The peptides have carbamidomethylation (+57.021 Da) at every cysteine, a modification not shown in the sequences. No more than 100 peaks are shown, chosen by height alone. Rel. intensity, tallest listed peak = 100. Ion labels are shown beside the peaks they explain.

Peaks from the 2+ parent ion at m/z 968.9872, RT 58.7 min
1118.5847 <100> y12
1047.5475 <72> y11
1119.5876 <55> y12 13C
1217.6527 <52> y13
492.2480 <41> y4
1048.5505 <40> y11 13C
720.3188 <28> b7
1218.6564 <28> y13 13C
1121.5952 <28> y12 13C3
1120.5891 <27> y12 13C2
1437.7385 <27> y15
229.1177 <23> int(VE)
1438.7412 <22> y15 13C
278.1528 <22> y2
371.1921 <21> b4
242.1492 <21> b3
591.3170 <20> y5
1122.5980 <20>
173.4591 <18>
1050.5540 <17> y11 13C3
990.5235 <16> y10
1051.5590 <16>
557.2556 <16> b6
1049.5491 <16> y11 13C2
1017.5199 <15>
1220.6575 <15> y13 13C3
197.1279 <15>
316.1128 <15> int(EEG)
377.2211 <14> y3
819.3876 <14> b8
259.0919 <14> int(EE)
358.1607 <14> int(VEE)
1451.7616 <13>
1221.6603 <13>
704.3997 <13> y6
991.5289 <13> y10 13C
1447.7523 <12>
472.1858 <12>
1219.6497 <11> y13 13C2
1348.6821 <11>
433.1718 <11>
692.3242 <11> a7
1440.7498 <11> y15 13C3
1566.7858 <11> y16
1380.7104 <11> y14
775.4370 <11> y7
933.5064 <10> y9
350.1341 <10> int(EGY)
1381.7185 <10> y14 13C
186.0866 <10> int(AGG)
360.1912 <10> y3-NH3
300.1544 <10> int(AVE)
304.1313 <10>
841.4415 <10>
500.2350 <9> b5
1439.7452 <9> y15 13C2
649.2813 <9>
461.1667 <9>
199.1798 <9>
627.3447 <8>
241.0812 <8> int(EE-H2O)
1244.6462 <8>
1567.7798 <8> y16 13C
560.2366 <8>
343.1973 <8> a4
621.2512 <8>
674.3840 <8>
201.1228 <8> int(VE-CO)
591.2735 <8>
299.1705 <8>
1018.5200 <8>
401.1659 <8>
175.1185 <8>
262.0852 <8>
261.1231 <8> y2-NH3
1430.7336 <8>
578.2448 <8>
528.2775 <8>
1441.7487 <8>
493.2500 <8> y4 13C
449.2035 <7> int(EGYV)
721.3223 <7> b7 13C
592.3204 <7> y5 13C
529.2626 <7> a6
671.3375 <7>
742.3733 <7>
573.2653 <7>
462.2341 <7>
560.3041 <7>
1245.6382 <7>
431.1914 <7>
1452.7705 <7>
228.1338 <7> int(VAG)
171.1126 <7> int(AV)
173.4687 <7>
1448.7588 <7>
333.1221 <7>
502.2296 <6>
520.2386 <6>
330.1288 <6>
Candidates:
1. AAVEEGYVAGGGTALVDVMK [99%]
Mods: none
Chemical formula: C84H137N21O29S
Calculated mass: 1935.9612 Da
Error: -0.7 ppm
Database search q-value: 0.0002
Order not fixed by the main ion series: A1-V3, G12-T13, M19-K20

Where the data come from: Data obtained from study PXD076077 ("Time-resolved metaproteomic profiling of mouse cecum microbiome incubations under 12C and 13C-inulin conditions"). Proteolysis: trypsin. Setup: Orbitrap Fusion, HCD.